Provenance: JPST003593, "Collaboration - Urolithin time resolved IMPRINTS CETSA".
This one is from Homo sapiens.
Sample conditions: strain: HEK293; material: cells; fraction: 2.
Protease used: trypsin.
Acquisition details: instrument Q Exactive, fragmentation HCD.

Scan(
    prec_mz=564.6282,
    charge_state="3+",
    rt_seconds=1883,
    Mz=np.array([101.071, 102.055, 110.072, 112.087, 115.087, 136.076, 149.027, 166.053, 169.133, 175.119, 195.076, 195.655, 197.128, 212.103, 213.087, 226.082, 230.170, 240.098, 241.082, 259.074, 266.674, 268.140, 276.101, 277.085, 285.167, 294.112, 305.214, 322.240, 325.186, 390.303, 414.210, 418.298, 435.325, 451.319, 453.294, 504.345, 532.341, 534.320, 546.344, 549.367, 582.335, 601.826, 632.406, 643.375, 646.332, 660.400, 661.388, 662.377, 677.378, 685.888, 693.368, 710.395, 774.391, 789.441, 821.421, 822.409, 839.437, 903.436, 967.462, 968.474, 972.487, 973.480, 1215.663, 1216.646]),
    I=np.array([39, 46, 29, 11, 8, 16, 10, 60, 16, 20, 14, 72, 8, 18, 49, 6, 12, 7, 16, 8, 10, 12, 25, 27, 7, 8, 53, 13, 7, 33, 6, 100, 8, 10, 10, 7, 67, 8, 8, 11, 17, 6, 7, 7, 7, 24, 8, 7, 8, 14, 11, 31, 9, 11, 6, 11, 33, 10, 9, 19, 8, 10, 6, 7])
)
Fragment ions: [(101.071, "imm(Q)"), (102.055, "imm(E)"), (112.087, "imm(R-NH3)"), (166.053, "y1+"), (276.101, "y2-H2O+"), (277.085, "y2-NH3+"), (294.112, "y2+"), (305.214, "intact tag"), (325.186, "PVQ internal"), (390.303, "a1+"), (414.210, "EQR internal"), (418.298, "b1+"), (504.345, "a2+"), (532.341, "b2+"), (582.335, "y5-CH4SO+"), (601.826, "b7++"), (632.406, "a3+"), (643.375, "b3-NH3+"), (646.332, "y5+"), (660.400, "b3+"), (710.395, "y6-CH4SO+"), (774.391, "y6+"), (789.441, "b4+"), (839.437, "y7-CH4SO+"), (903.436, "y7+"), (968.474, "y8-CH4SO+")]
ID: [TMTpro]-INQEEQRPVQM[Oxidation]
ID confidence: 0.99
PTMs: a TMTpro tag on the N-terminus and oxidation on M11; Chemical formula: C64[13C]7H119N19[15N]2O24S; Intensity explained: 57%; Bonds covered: 9 of 10; Protein: Serpin B9 (SERPINB9, P50453); Cleavage: one end was not made by the enzyme